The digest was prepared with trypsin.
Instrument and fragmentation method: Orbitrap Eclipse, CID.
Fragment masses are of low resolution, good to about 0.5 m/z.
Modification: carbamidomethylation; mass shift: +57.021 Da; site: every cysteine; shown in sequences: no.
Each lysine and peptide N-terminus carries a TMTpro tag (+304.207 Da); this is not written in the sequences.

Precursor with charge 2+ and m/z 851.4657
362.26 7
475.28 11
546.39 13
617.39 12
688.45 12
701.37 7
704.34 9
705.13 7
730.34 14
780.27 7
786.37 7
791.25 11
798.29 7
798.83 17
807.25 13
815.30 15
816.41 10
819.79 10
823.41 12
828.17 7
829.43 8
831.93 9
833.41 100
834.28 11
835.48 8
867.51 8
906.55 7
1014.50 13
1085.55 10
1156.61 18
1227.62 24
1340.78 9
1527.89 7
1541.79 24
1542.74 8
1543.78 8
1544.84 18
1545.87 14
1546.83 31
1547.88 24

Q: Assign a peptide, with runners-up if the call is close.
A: GIAAAFASGASGYVR
Confidence: near certain, 99%
Next best: none

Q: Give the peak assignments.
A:
m/z 362.26: b1
m/z 475.28: b2
m/z 546.39: b3
m/z 617.39: b4
m/z 688.45: b5
m/z 835.48: b6
m/z 867.51: y9
m/z 906.55: b7
m/z 1014.50: y10
m/z 1085.55: y11
m/z 1156.61: y12
m/z 1227.62: y13
m/z 1340.78: y14
m/z 1527.89: b14

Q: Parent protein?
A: Putative two-component system response regulator (KY5_3344c, A0A291Q9R0), residues 90 to 104.

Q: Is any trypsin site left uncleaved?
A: No site was missed.

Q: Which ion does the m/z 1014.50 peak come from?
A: The signal at m/z 1014.50 corresponds to y10, namely the last 10 residues (FASGASGYVR), charge 1+.